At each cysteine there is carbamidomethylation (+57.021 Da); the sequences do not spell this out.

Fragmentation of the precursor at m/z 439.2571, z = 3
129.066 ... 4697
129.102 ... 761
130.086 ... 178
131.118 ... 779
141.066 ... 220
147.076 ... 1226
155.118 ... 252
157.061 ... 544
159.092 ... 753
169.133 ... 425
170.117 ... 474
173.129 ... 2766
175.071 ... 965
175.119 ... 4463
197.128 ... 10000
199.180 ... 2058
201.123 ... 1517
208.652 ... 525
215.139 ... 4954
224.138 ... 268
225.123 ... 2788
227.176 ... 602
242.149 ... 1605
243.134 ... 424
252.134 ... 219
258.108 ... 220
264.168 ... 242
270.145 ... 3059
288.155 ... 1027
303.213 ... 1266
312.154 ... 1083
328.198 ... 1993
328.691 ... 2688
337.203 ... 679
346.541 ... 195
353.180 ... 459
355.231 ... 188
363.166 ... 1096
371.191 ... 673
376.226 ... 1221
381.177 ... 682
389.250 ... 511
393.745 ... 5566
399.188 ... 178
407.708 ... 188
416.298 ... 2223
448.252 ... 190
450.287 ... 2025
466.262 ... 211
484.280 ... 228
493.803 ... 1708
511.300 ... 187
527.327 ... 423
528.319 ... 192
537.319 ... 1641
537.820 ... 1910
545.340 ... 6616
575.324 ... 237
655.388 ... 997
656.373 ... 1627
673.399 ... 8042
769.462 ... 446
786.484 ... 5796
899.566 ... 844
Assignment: EISSILQELKR - 0.99
Molecular formula: C57H102N16O19; Monoisotopic mass: 1314.7507 Da; Share of listed intensity explained: 76%; Measured neutral mass: 1314.749 Da
Matched peaks: 175.119 is y1, 303.213 is y2, 416.298 is y3, 208.652 is y3^2, 545.340 is y4, 673.399 is y5, 337.203 is y5^2, 786.484 is y6, 393.745 is y6^2, 899.566 is y7, 450.287 is y7^2, 493.803 is y8^2, 537.319 is y9^2, 243.134 is b2, 527.327 is y4-H2O, 264.168 is y4-H2O^2, 655.388 is y5-H2O, 656.373 is y5-NH3, 328.198 is y5-H2O^2, 328.691 is y5-NH3^2, 769.462 is y6-NH3, 225.123 is b2-H2O, 312.154 is b3-H2O, 399.188 is b4-H2O, 215.139 is a2, 147.076 is int SS-CO, 157.061 is int SS-H2O, 173.129 is int IS-CO, 175.071 is int SS, 199.180 is int IL-CO, 201.123 is int IS, 227.176 is int IL, 242.149 is int LQ, 258.108 is int QE, 270.145 is int ISS-H2O, 288.155 is int ISS, 353.180 is int LQE-H2O, 355.231 is int ILQ, 371.191 is int LQE, 537.820 is y9^2 isotope

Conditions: The sample originates from Homo sapiens. The peptide ions were fragmented by HCD.